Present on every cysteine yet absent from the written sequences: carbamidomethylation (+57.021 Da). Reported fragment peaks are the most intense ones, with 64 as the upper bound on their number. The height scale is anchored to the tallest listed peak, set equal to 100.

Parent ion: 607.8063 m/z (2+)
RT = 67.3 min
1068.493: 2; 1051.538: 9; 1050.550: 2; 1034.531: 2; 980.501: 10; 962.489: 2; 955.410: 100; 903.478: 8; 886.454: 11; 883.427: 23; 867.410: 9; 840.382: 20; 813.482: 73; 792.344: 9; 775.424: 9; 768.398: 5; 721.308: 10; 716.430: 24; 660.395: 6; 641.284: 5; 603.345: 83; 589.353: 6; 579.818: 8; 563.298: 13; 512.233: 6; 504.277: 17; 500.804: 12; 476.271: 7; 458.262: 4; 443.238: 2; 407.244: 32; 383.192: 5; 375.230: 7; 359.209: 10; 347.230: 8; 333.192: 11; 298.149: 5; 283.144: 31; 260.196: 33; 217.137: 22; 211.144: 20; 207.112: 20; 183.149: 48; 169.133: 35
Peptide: YALNQIDDIK with a sodium ion in place of a proton (+21.982 Da) (unlocalised) 90%
Protein match: Alpha-2-HS-glycoprotein 2 (ahsg2, A0A1S3R078)
Position in protein: 57-66
Measured neutral mass: 1213.598 Da
Explained peaks: 955.410 b8, 260.196 y2, 840.382 b7, 207.112 a2, 980.501 y8, 1051.538 y9, 867.410 y7, 512.233 y4, 962.489 y8-H2O, 1068.493 b9
Probable co-eluting peptide: YFQDAIETVK (2+), giving 347.230 y3, 476.271 y4, 589.353 y5, 660.395 y6, 775.424 y7, 903.478 y8, 1050.550 y9

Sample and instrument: The biological material was derived from Salmo salar. Conditions of this sample: material: blood plasma. Peptides were generated by digestion with trypsin. The data come from Q Exactive.